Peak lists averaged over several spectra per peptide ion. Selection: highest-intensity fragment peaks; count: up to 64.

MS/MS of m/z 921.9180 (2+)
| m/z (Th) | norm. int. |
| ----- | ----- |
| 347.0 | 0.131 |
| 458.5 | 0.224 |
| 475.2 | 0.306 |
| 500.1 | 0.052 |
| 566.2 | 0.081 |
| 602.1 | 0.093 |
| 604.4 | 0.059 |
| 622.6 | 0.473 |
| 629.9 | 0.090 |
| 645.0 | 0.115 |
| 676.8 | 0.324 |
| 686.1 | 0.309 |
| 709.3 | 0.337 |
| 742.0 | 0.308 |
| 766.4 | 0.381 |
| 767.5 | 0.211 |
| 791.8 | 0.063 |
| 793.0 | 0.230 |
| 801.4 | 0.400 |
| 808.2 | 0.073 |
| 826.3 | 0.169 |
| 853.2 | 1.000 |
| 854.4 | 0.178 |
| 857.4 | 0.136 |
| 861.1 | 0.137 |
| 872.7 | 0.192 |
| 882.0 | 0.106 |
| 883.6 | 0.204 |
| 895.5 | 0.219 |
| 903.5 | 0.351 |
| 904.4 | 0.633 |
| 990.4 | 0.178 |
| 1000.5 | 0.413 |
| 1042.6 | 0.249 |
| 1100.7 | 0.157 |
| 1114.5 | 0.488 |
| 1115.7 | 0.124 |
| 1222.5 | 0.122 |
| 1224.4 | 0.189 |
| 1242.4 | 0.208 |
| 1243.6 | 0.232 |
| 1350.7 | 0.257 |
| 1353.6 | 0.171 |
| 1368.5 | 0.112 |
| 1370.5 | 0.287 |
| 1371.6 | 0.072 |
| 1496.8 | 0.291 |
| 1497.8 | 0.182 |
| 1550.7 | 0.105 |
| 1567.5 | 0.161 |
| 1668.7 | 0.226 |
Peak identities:
- y3+, 347.0
- y4+, 475.2
- y5-H2O+, 604.4
- y5+, 622.6
- y12++, 686.1
- y6+, 709.3
- y7+, 766.4
- y7+ isotope, 767.5
- y14-H2O++, 791.8
- b7-NH3+, 826.3
- y8+, 853.2
- b8+, 990.4
- y9+, 1000.5
- y10+, 1114.5
- y10+ isotope, 1115.7
- y11+, 1242.4
- b12-H2O+, 1350.7
- y12-NH3+, 1353.6
- b12+, 1368.5
- y12+, 1370.5
- y12+ isotope, 1371.6
- b13+, 1496.8
- b13+ isotope, 1497.8
- b14-NH3+, 1550.7
- b14+, 1567.5
- b15+, 1668.7
Top candidate: LETEQQNM(ox)SGSFQATR 99%
Chemical formula: C74H119N23O30S
Calculated mass: 1841.8214 Da
Taxon: Schizosaccharomyces pombe
Residues whose order the peaks leave open: L1-E4

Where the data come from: Derived from Schizosaccharomyces pombe. MS/MS fragmentation: CID. Fragment tolerance: 0.5 m/z.